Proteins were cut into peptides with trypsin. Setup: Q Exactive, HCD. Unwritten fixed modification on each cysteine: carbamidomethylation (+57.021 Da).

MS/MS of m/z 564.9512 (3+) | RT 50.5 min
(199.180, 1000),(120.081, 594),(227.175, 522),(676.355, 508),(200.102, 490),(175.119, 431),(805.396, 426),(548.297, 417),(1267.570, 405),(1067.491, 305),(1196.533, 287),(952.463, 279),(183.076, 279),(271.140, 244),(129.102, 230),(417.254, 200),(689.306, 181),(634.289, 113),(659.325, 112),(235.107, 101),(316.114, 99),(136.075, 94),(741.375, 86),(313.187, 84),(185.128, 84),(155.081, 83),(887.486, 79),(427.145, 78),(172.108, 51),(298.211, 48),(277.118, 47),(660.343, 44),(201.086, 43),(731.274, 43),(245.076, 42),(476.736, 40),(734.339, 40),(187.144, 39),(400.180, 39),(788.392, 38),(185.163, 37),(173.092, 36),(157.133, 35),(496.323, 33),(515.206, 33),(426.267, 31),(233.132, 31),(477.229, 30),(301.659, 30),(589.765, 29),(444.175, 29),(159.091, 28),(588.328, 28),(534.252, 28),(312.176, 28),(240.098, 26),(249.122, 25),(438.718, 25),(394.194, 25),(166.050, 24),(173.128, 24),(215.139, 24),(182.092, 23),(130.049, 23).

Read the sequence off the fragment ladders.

Precursor m/z = 564.9512, charge = 3+, neutral mass = 1691.832 Da.

y series (read from the C-terminus; start 19.018, water plus a proton):
y1 175.119: +156.101 = R
y ion 417.254: +242.135 = maybe E + L/I, or K + N; order not shown
y ion 548.297: +131.043 = M
y ion 676.355: +128.058 = Q
y ion 805.396: +129.041 = E
y ion 952.463: +147.067 = F
y ion 1067.491: +115.028 = D
y ion 1196.533: +129.042 = E
y ion 1267.570: +71.037 = A
How far from the last y ion to MH+? 425.27 = an open gap

b ladder (N-terminus first), start = proton (1.007):
b2 227.175: +226.168 = a mass that would fit L/I + L/I
b3 298.211: +71.036 = A
b4 426.267: +128.056 = Q
b ion 741.375: +315.108 = maybe E + W; order not shown

These singly charged ions give only part of the sequence: <gap 226.168>AQAEDFEQM<gap 242.135>R.

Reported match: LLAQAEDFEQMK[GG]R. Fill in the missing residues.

226.168 = LL (calculated 226.168)
242.135 = K[GG] (calculated 242.138)
The whole peptide comes to 1691.830 Da, against 1691.832 measured.

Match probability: 0.99
Fragment assignments: 175.119 is y(1); 417.254 is y(2); 548.297 is y(3); 676.355 is y(4); 805.396 is y(5); 952.463 is y(6); 476.736 is y(6)^2; 1067.491 is y(7); 534.252 is y(7)^2; 1196.533 is y(8); 1267.570 is y(9); 634.289 is y(9)^2; 227.175 is b(2); 298.211 is b(3); 426.267 is b(4); 741.375 is b(7); 659.325 is y(4)-17; 394.194 is y(5)-18^2; 589.765 is y(8)-18^2; 689.306 is y(10)-18^2; 199.180 is a(2); 157.133 is internal-LA-28; 172.108 is internal-AQ-28; 173.092 is internal-AE-28; 183.076 is internal-AE-18; 185.128 is internal-LA; 200.102 is internal-AQ; 201.086 is internal-AE; 245.076 is internal-ED; 249.122 is internal-FE-28; 271.140 is internal-AQA; 277.118 is internal-FE; 313.187 is internal-LAQ; 316.114 is internal-AED; 400.180 is internal-AQAE; 444.175 is internal-QAED; 120.081 is Imm-F